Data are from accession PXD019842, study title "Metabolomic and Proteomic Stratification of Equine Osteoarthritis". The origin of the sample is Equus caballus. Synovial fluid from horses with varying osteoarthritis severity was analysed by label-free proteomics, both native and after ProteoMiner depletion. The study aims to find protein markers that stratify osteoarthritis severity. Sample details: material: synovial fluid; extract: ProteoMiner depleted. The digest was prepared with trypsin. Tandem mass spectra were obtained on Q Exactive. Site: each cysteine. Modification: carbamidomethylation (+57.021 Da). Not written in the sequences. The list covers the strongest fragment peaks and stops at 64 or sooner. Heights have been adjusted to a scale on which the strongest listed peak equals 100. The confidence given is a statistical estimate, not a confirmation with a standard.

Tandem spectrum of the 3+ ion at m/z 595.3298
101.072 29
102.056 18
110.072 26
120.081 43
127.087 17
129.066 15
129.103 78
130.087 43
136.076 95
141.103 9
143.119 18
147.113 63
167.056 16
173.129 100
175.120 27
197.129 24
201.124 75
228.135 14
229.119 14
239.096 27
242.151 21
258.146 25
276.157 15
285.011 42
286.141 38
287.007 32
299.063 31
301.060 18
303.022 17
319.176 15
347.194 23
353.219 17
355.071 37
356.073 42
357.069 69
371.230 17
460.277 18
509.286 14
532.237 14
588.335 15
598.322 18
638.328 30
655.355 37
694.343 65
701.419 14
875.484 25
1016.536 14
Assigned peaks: 147.113 [y1 +K], 276.157 [y2 +E], 347.194 [y3 +A], 460.277 [y4 +L], 588.335 [y5 +Q], 701.419 [y6 +L], 1016.536 [y9 +NNS], 242.151 [b2 +QL], 655.355 [b5 +RQE], 129.103 [y1-H2O], 130.087 [y1-NH3], 258.146 [y2-H2O], 509.286 [b4-NH3], 638.328 [b5-NH3], 319.176 [b5-H2O++], 101.072 [a1], 102.056 [immonium E]
Call: QLRQELNNSLQLAEK, 99%
Modified residues: none
Calculated mass: 1782.9588 Da
Share of listed intensity explained: 32%
Bonds covered: 9 of 14
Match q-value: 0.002
Protein: Clusterin (CLU, Q29482)